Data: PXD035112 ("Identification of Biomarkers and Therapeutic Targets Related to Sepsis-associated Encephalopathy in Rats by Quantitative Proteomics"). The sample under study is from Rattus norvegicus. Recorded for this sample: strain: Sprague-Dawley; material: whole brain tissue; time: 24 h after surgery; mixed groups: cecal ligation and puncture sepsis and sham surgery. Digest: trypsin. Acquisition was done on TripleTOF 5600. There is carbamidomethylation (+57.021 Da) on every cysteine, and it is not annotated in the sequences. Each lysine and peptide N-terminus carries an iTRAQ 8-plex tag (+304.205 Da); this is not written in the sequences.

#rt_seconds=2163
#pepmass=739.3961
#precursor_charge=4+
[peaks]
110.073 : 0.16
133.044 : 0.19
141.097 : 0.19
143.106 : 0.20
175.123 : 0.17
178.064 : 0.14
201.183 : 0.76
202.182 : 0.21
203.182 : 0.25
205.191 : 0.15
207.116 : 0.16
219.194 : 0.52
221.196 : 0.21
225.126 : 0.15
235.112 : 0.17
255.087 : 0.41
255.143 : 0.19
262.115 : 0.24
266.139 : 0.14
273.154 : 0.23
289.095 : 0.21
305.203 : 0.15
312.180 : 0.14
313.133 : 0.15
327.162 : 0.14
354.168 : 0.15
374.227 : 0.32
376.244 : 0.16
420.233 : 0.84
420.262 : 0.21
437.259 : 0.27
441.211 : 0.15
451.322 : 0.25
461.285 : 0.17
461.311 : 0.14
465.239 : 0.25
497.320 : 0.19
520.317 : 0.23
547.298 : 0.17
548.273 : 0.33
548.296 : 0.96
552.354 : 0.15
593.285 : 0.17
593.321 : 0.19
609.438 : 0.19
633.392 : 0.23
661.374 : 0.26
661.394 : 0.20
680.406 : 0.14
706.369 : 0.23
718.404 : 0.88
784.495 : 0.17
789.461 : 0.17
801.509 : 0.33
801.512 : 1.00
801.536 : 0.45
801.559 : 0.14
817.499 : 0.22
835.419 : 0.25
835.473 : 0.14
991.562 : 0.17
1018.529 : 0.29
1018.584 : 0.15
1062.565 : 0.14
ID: DQIGVSGGVASFVCQATGDPKPR
Certainty: highly likely
Mods: only the fixed ones; Chemical formula: C113[13C]14H208N36[15N]2O40S; Theoretical neutral mass: 2953.5541 Da; Share of listed intensity explained: 26%; Cleavages seen: 6 of 22; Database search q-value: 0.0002; Measured neutral mass: 2953.555 Da; Residues whose order the peaks leave open: V5-G8, V9-D19, P20-R23
Assigned peaks:
801.536,y4
420.233,b1
548.296,b2
661.374,b3
718.404,b4
1018.529,b8
255.143,y2-NH3
784.495,y4-NH3
633.392,a3